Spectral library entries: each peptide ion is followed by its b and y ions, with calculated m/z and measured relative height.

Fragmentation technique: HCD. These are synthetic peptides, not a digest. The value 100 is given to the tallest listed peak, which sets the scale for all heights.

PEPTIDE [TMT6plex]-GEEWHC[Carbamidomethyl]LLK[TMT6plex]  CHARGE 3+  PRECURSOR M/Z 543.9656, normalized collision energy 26
376.2757 46 y1
381.7409 11 y4++
416.2343 4 b2
434.7112 71 b5++
450.2704 31 y5++
489.3598 84 y2
514.7265 100 b6++
543.3100 40 y6++
545.2769 46 b3
571.2686 52 b7++
602.4438 71 y3
607.8313 2 y7++
627.8105 19 b8++
731.3562 43 b4
762.4745 83 y4
868.4151 18 b5
899.5334 3 y5

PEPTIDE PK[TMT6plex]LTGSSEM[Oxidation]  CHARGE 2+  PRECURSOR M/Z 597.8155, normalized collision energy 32
166.0532 100 y1
295.0958 19 y2
382.1279 10 y3
407.2552 10 b6++
450.7712 8 b7++
455.3179 26 b2
469.1599 6 y4
515.2925 22 b8++
568.4020 30 b3
627.2290 6 y6
669.4497 33 b4
726.4711 25 b5
740.3131 5 y7
813.5032 34 b6
900.5352 26 b7
1029.5778 45 b8

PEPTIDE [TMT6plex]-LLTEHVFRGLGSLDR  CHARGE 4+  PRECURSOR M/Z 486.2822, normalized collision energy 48
175.1190 81 y1
290.1459 8 y2
343.2543 100 b1
412.2474 10 b5++
419.5668 2 y11+++
437.2487 2 y8++
456.3383 53 b2
461.7816 1 b6++
490.2620 5 y4
510.7829 13 y9++
547.2834 16 y5
557.3860 27 b3
560.3171 24 y10++
628.8466 5 y11++
660.3675 3 y6
686.4286 25 b4
717.3890 22 y7
800.4337 1 y14++
823.4875 2 b5

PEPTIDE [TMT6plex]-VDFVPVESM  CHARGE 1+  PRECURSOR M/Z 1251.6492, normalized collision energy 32
329.2386 8 b1
366.1329 1 y3
444.2656 53 b2
562.2542 9 y5
591.3340 100 b3
661.3225 1 y6
690.4024 97 b4
787.4551 7 b5
886.5236 8 b6
1015.5662 8 b7
1102.5981 3 b8

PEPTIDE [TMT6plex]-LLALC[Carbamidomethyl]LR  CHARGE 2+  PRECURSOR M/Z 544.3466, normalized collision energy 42
175.1190 68 y1
288.2030 14 y2
343.2543 44 b1
448.2337 7 y3
456.3383 47 b2
527.3754 100 b3
561.3177 7 y4
632.3549 17 y5
640.4595 45 b4
745.4389 25 y6
800.4902 13 b5

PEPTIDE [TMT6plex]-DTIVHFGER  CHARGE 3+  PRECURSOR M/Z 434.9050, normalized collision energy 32
175.1190 27 y1
323.1588 51 y5++
345.1971 11 b1
361.1830 42 y3
372.6930 4 y6++
398.2318 11 b5++
446.2448 66 b2
508.2514 100 y4
559.3289 92 b3
564.7980 2 b8++
645.3104 55 y5
658.3973 77 b4
744.3787 11 y6

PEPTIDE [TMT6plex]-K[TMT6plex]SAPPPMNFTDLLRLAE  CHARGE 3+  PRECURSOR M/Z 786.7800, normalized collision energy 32
337.7337 10 b2++
373.2523 100 b3++
421.7787 87 b4++
470.3050 13 b5++
488.2827 3 y4
518.8314 3 b6++
584.3516 17 b7++
587.4281 3 b1
601.3668 3 y5
641.3731 27 b8++
674.4601 10 b2
710.3687 3 y12++
714.4509 27 y6
714.9073 13 b9++
745.4973 63 b3
758.8951 43 y13++
765.4312 53 b10++
807.4214 77 y14++
822.9446 23 b11++
829.4778 10 y7
842.5500 3 b4
930.5255 17 y8
1077.5939 10 y9
1191.6368 13 y10
1322.6772 3 y11
1419.7301 17 y12
1516.7828 10 y13
1613.8356 7 y14

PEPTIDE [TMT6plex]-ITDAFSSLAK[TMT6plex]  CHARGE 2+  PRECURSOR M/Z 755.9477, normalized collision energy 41
343.2543 45 b1
376.2757 50 y1
444.3019 15 b2
447.3128 39 y2
559.3289 100 b3
560.3969 12 y3
630.3660 36 b4
647.4290 15 y4
734.4610 20 y5
777.4344 19 b5
864.4664 13 b6
881.5294 9 y6
951.4985 13 b7
952.5665 13 y7
1064.5825 5 b8
1067.5934 4 y8
1135.6196 4 b9
1168.6411 8 y9

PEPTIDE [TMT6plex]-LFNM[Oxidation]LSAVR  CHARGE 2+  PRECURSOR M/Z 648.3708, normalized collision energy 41
175.1190 100 y1
274.1874 10 y2
343.2543 62 b1
345.2245 17 y3
432.2565 14 y4
490.3227 32 b2
545.3406 20 y5
604.3656 66 b3
751.4010 10 b4
806.4189 1 y7
864.4851 3 b5
951.5171 3 b6
1022.5542 1 b7

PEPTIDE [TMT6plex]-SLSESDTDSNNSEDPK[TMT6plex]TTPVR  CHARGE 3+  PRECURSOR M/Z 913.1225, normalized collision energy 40
175.1190 17 y1
317.2022 17 b1
371.2401 9 y3
430.2863 11 b2
472.2878 5 y4
514.3267 100 y7++
517.3184 9 b3
571.8402 3 y8++
573.3355 5 y5
646.3609 15 b4
679.8775 2 y10++
733.3929 6 b5
736.8990 1 y11++
837.4365 6 y13++
848.4199 23 b6
945.4738 3 y15++
949.4676 4 b7
1027.6461 34 y7
1046.5032 4 y17++
1064.4945 19 b8
1133.5398 2 b17++
1142.6731 2 y8
1151.5265 4 b9
1265.5695 3 b10
1271.7157 1 y9
1282.1243 2 b20++
1358.7477 2 y10
1379.6124 2 b11
1472.7906 1 y11
1710.7140 6 b14